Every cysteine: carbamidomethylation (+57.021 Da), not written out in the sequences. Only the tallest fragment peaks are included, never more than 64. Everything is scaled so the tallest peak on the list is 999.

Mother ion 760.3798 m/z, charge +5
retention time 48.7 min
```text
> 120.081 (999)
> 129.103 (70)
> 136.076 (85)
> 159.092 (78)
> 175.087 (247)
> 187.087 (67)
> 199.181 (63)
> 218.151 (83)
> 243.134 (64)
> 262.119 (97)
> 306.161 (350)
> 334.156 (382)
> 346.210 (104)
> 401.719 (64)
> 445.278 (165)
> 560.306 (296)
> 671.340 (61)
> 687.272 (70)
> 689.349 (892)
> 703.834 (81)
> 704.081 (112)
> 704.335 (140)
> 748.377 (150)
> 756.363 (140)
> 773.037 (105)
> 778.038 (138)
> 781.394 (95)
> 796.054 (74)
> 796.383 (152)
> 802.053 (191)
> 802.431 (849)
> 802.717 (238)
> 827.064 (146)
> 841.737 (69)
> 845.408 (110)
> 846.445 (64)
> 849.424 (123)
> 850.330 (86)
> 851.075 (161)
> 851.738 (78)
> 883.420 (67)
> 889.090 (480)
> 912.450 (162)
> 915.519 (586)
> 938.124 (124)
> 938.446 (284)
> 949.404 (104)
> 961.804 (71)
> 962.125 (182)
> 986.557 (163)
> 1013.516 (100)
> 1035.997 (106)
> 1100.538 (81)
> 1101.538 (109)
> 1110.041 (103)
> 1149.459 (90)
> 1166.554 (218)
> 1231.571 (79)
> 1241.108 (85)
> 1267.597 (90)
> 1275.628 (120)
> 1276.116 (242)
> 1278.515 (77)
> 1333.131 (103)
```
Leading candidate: FWPNKNTYKSVQMMRQYNSFNFALLEDVQAK (prob. 90%)
PTMs: none | Molecular formula: C173H257N45O48S2 | Theoretical neutral mass: 3796.8494 Da | Precursor error: +3.5 ppm | Explained intensity: 60% | From protein: Serpin B4 (SERPINB4, P48594) | Residues: 200-230 | Organism: Homo sapiens | Observed mass: 3796.863 Da
Fragment assignments:
F immonium	120.081
y1-H2O	129.103
Y immonium	136.076
W immonium	159.092
y2	218.151
internal LE	243.134
internal FN	262.119
a2	306.161
b2	334.156
y3	346.210
y7 2+	401.719
y4	445.278
y5	560.306
y6-H2O	671.340
y6	689.349
b18 3+	773.037
b19 3+	802.053
y7	802.431
b20 3+	851.075
b21 3+	889.090
y8	915.519
y9	986.557
y17-NH3 2+	1013.516
b20-NH3 2+	1267.597
b20 2+	1276.116
b21 2+	1333.131

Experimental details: Sample species: Homo sapiens. The proteins had been digested by trypsin. Fragmentation was carried out by HCD.